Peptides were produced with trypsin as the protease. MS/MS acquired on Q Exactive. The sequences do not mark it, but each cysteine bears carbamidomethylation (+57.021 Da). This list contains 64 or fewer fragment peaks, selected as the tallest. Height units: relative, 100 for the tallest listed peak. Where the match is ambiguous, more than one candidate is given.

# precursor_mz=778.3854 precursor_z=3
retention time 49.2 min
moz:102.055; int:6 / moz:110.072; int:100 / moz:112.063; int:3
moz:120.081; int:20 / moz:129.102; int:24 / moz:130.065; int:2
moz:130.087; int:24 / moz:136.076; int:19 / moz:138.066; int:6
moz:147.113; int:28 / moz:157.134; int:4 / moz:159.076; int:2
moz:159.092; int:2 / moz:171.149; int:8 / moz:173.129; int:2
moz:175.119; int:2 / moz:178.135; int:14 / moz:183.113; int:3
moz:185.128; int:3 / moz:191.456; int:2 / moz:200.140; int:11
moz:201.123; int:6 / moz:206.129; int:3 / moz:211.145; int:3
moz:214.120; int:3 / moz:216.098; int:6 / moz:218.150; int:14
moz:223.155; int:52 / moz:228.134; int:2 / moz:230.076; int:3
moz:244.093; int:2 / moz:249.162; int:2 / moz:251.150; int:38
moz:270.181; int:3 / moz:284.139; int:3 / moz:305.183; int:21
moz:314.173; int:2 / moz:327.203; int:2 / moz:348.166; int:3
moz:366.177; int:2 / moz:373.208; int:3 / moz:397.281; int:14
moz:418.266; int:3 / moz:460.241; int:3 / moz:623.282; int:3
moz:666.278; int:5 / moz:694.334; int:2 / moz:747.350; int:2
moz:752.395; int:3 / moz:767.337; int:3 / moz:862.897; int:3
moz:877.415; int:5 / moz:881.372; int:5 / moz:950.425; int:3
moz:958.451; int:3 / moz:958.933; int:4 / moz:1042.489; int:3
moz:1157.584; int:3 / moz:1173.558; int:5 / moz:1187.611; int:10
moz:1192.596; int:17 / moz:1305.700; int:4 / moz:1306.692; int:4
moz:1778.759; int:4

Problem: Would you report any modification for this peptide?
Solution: No, nothing to report.

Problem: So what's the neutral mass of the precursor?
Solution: Computed: 2332.134 Da. Method: (m/z − 1.00728) × 3.

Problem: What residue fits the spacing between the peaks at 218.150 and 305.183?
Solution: The gap equals 87.033 and corresponds to serine (S), which has a residue mass of 87.032.

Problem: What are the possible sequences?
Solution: {"HLDNGETNFIGDRPWYISAK": 0.99}

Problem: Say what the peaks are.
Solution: 102.055 = immonium E, 110.072 = immonium H, 120.081 = immonium F, 129.102 = y1-H2O, 130.087 = y1-NH3, 136.076 = immonium Y, 147.113 = y1, 159.076 = SA internal, 159.092 = immonium W, 200.140 = y2-H2O, 201.123 = y2-NH3, 216.098 = TN internal, 218.150 = y2, 223.155 = a2, 230.076 = DN internal, 251.150 = b2, 284.139 = PW internal, 305.183 = y3, 348.166 = b3-H2O, 366.177 = b3, 418.266 = y4, 666.278 = b6, 767.337 = b7, 881.372 = b8, 958.451 = b16^2+, 1192.596 = y10, 1305.700 = y11, 1306.692 = y11 isotope
Another precursor seems to contribute: VVAINEELLDSPEK, 2+, precursor 778.42. Ions: 270.181 = b3, 373.208 = y3, 460.241 = y4, 1173.558 = y10